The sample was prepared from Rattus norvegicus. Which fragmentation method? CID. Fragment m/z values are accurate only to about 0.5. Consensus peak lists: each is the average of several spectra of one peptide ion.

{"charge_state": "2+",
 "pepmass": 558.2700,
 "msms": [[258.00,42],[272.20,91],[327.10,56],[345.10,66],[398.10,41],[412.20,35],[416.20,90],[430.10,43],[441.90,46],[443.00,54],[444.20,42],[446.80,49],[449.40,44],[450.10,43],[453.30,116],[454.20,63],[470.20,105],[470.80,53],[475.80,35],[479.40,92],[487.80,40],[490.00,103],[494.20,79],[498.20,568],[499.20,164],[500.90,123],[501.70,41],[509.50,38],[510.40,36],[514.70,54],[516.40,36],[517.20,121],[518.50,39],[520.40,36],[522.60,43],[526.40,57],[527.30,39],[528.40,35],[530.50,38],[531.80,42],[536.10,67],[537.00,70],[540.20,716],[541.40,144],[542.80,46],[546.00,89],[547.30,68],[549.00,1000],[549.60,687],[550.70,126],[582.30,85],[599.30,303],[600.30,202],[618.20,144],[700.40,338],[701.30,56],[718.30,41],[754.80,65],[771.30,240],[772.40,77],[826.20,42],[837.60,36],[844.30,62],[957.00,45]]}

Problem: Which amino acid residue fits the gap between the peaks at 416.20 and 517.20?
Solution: The gap equals 101.00 and corresponds to threonine (T), which has a residue mass of 101.05.

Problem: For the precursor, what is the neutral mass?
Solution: With 1.00728 as the proton mass, (m/z − 1.00728) × 2 = 1114.525 Da.

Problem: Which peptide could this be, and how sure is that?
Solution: SAGEATTPEPR
Confidence: firm

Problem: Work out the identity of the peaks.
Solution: 272.20 [y2]; 327.10 [b4-H2O]; 345.10 [b4]; 398.10 [b5-H2O]; 416.20 [b5]; 470.20 [y9-H2O++]; 479.40 [y9++]; 498.20 [y4]; 514.70 [y10++]; 517.20 [b6]; 549.00 [precursor-H2O++]; 582.30 [y5-NH3]; 599.30 [y5]; 618.20 [b7]; 700.40 [y6]; 701.30 [y6 M+1]; 771.30 [y7]; 772.40 [y7 M+1]; 844.30 [b9]

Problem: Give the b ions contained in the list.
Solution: b4, b5, b6, b7 and b9.

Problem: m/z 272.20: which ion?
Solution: m/z 272.20 is due to y2, that is, the last 2 residues (PR), charge 1+.

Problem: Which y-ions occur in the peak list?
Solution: y2, y4, y5, y6, y7, y9 and y10.